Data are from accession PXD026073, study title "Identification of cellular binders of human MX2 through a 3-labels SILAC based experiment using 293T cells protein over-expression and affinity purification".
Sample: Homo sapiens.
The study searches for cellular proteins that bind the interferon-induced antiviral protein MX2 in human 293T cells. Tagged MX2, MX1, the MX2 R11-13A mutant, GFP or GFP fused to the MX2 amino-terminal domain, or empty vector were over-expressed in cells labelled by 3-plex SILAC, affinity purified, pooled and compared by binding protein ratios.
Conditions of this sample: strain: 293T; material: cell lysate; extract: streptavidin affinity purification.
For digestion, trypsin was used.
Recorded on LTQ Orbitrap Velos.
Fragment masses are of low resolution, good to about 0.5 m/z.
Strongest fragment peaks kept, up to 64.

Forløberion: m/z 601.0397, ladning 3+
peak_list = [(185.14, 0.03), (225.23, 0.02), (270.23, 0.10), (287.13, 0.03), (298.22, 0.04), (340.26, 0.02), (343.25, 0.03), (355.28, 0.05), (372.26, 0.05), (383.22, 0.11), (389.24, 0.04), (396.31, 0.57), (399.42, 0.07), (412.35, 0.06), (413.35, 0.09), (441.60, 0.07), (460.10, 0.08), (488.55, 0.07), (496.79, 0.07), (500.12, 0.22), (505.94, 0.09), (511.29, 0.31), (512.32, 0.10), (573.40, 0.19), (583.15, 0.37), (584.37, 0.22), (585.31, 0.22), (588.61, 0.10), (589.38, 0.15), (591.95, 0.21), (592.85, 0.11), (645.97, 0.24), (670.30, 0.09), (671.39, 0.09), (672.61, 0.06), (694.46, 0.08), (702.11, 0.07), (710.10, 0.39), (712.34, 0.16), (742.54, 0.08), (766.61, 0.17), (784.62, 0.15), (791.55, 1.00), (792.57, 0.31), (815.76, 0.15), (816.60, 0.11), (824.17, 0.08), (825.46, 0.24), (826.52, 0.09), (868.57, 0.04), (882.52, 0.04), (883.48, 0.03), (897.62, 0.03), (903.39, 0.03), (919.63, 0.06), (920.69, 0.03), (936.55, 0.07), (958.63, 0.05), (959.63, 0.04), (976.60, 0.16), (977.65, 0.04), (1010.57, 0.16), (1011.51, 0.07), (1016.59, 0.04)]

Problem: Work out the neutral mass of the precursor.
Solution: Neutral mass = 3 × (m/z − 1.00728) = 1800.097 Da.

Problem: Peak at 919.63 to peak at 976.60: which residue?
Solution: They sit 56.97 apart, and that matches glycine (G) (residue mass 57.02).

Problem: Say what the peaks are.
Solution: y6 (694.46); y7 (791.55); y7²⁺ (396.31); y8 (919.63); y9 (976.60); y13²⁺ (645.97); y15²⁺ (710.10); y16²⁺ (766.61); b3 (270.23); b4 (383.22); b6 (511.29); b9 (712.34); b10 (825.46); b10²⁺ (413.35); b11 (882.52); b12 (1010.57); b12²⁺ (505.94); b18²⁺ (824.17); y9-H2O (958.63); b12-H2O²⁺ (496.79); a4 (355.28); b6 M+1 (512.32); y7 M+1 (792.57); b10 M+1 (826.52); b11 M+1 (883.48); y8 M+1 (920.69); y9 M+1 (977.65); b12 M+1 (1011.51)

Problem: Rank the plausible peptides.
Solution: VAVLGASGGIGQPLSLLLK(+8.01)
Confidence: firm, 99%